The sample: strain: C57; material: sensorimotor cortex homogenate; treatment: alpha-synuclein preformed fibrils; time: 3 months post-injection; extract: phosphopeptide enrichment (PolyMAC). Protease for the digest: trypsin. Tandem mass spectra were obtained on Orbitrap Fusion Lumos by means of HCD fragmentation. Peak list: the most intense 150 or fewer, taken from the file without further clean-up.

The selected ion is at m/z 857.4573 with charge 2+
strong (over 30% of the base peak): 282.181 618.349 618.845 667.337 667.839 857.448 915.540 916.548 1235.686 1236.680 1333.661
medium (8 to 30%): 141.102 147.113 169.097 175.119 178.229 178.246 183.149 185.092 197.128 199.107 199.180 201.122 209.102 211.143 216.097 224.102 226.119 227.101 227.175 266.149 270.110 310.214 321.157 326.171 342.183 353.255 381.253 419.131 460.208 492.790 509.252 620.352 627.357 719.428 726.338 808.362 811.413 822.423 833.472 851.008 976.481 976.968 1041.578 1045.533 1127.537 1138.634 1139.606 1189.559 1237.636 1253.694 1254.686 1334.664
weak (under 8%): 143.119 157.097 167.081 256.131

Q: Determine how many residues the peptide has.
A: Number of residues: 16.

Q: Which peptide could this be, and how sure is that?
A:
1. APLVPPGS(+79.97)PVVNALFR (prob. 0.99)

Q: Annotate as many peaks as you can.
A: 141.102 a2, 169.097 b2, 175.119 y1, 183.149 int PL-CO, 197.128 int VP, 211.143 int PL, 282.181 b3, 310.214 int PLV, 353.255 a4, 381.253 b4, 419.131 int PPGS(+79.97), 492.790 y9-H3PO4++, 618.349 y12-H3PO4++, 620.352 y5, 667.337 y12++, 667.839 y12++ M+1, 915.540 y8, 916.548 y8 M+1, 1041.578 y10-H3PO4, 1138.634 y11-H3PO4, 1235.686 y12-H3PO4, 1236.680 y12-H3PO4 M+1, 1333.661 y12, 1334.664 y12 M+1